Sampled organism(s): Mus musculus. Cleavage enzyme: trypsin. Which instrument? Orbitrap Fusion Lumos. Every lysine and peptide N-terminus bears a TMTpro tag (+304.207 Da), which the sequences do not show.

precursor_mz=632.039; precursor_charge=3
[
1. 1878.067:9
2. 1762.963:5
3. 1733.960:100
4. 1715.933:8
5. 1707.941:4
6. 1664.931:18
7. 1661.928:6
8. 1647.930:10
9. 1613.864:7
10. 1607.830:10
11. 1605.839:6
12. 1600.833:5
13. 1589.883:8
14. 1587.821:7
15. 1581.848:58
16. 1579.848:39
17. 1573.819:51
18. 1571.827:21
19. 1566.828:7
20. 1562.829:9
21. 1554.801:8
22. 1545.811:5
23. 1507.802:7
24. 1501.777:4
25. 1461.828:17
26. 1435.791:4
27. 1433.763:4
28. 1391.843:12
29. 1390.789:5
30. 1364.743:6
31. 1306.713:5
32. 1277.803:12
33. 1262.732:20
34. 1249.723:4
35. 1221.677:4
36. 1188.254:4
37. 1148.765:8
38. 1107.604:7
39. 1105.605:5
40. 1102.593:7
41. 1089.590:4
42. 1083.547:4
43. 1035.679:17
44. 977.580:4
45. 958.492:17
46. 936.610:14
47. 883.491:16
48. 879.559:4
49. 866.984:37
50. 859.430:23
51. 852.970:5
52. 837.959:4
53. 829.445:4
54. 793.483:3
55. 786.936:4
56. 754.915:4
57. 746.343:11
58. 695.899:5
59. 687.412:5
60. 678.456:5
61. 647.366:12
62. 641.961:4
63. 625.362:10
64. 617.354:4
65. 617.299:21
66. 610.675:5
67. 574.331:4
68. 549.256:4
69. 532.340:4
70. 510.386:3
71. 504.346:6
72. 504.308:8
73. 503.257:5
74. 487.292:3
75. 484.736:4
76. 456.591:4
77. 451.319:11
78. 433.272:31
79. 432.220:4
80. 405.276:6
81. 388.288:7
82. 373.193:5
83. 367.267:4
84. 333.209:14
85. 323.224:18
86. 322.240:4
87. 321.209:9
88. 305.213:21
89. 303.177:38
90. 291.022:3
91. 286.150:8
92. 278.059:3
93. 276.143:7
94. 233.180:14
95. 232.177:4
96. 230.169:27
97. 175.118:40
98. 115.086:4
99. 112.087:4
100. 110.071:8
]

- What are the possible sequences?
  QAKVLENAEGAR
Estimated confidence: very high

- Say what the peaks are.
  {"Imm-R-NH3": 112.09, "y1": 175.12, "y3-NH3": 286.15, "y3": 303.18, "whole tag": 305.21, "a1": 405.28, "y4": 432.22, "b1": 433.27, "y5": 503.26, "b2": 504.31, "y6": 617.30, "y10²⁺": 695.90, "y7": 746.34, "y8": 859.43, "b3": 936.61, "y9": 958.49, "b4": 1035.68, "b5": 1148.77, "b6": 1277.80, "y10": 1390.79, "b7": 1391.84, "y11": 1461.83}

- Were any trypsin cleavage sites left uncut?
  missed=1; after K3.

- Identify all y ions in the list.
  y1, y3, y4, y5, y6, y7, y8, y9, y10 and y11.

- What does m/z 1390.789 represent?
  That's y10 at m/z 1390.789, in other words the last 10 residues (KVLENAEGAR), charge 1+.